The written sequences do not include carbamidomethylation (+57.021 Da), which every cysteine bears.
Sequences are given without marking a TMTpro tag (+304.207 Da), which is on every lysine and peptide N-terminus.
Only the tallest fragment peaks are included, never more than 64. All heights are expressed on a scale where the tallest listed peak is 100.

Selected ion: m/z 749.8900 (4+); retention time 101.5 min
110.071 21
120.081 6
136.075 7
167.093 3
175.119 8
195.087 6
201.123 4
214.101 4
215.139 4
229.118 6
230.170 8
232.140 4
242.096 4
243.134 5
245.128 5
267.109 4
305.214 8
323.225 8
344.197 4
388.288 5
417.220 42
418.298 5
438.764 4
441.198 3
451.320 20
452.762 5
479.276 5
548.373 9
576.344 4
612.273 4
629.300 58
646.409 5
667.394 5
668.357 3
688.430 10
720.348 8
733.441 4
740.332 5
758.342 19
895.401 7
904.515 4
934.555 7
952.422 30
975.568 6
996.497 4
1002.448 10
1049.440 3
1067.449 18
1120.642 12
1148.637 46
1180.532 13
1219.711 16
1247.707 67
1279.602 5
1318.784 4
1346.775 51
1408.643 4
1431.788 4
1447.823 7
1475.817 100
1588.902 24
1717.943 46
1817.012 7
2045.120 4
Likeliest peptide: RDVQTPFVVELEVLDGHEPDGGQR, 0.99
Mods: only the fixed ones
Theoretical neutral mass: 2995.5324 Da
Precursor error: -0.5 ppm
Explained intensity: 82%
Bonds covered: 16 of 23
Explained peaks: 175.119 is y1, 417.220 is y4, 629.300 is y6, 758.342 is y7, 895.401 is y8, 952.422 is y9, 1067.449 is y10, 1180.532 is y11, 1279.602 is y12, 1408.643 is y13, 576.344 is b2, 904.515 is b5, 452.762 is b5++, 1148.637 is b7, 1247.707 is b8, 1346.775 is b9, 1475.817 is b10, 1588.902 is b11, 1717.943 is b12, 1817.012 is b13, 2045.120 is b15, 612.273 is y6-NH3, 740.332 is y7-H2O, 1049.440 is y10-H2O, 1120.642 is a7, 1219.711 is a8, 1318.784 is a9, 1447.823 is a10, 167.093 is int GH-CO, 195.087 is int GH, 201.123 is int VE-CO, 215.139 is int EL-CO, 229.118 is int VE, 243.134 is int EL, 245.128 is int PF, 267.109 is int HE, 344.197 is int PFV, 110.071 is H immonium, 120.081 is F immonium, 305.214 is cleaved tag

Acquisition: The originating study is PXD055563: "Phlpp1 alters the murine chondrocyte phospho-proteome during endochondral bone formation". The sample was obtained from Mus musculus. The protease here was trypsin. Measured on Orbitrap Fusion Lumos.